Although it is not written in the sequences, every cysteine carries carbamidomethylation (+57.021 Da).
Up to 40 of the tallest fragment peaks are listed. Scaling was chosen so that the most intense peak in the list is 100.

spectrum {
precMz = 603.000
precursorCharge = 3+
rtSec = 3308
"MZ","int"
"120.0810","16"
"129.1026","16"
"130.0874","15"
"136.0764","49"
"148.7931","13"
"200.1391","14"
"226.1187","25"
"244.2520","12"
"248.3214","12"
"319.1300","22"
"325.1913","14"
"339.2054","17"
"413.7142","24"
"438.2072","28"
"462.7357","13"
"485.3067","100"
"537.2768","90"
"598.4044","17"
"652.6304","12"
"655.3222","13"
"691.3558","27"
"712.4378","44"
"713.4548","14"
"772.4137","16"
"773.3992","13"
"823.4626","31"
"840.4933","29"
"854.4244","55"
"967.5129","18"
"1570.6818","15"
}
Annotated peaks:
485.31,y4+
712.44,y6+ +NL
840.49,y7+ +Q
438.21,b4+
537.28,b5+ +V
691.36,b7+ +PG
854.42,b8+ +Y
967.51,b9+ +I
129.10,y1-H2O+
130.09,y1-NH3+
823.46,y7-NH3+
226.12,internal PQ
339.21,internal LPQ
136.08,immonium Y
Putative IDs:
#1 SVNHVPGYIQNLPQLK, 0.90
Share of listed intensity explained: 70%; Bond coverage: 7 of 15; Protein match: Thioredoxin peroxidase (AO090012000676, Q2UCA3); Protein positions: 61-76; Species: Aspergillus oryzae; Measured neutral mass: 1805.978 Da; Cleavage: one end was not made by the enzyme; Residues whose order the peaks leave open: S1-H4, P6-G7, N11-L12, P13-K16

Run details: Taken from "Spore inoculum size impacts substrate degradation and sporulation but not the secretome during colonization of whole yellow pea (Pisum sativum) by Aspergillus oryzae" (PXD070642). The study's record names Lathyrus oleraceus and Aspergillus oryzae RIB40. The study asks how spore inoculum size affects solid-state fermentation of whole yellow pea by Aspergillus oryzae, grown for 7 days. Aqueous extracts of colonized peas from different inoculum sizes were compared by secretome proteomics, alongside enzyme assays, colonization, biomass loss and sporulation. Conditions of this sample: material: aqueous extract of colonized pea; time: 7 days; medium: whole yellow pea (solid-state fermentation). Protein cleavage by trypsin. Instrument of acquisition: Orbitrap Exploris 480.